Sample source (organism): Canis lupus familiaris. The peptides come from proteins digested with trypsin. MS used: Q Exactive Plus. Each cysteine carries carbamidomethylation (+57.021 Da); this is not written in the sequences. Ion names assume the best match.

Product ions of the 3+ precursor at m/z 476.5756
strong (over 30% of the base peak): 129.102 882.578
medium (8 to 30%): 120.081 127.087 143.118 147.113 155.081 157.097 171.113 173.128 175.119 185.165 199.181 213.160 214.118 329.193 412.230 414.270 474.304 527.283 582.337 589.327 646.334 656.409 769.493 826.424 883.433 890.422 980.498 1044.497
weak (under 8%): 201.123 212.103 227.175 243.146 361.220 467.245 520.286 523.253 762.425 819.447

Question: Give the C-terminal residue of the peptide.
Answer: It is arginine (R).

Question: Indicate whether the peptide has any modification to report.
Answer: Yes, oxidation on M9 and oxidation on M12.

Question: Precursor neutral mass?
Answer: First m/z − 1.00728, then × 3: 1426.705 Da.

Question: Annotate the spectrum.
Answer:
| m/z | ion |
|---|---|
| 175.119 | y1 +R |
| 329.193 | y3 +GP |
| 646.334 | y6 +GLM[Oxidation] |
| 890.422 | y8 +PM[Oxidation] |
| 1044.497 | y10 +PG |
| 157.097 | b2 +GV |
| 214.118 | b3 +G |
| 412.230 | y4-CH4SO |
| 582.337 | y6-CH4SO |
| 826.424 | y8-CH4SO |
| 980.498 | y10-CH4SO |
| 520.286 | b7-H2O |
| 129.102 | a2 |
| 212.103 | internal GPG |

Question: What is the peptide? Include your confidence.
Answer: GVGLGPGPM[Oxidation]GLM[Oxidation]GPR (near certain)

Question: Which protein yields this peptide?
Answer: Collagen alpha-2(I) chain (COL1A2, O46392), residues 85 to 99.

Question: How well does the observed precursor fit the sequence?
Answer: Theoretical m/z = 476.5760, thus error = -0.8 ppm.

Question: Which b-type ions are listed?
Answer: b2 and b3.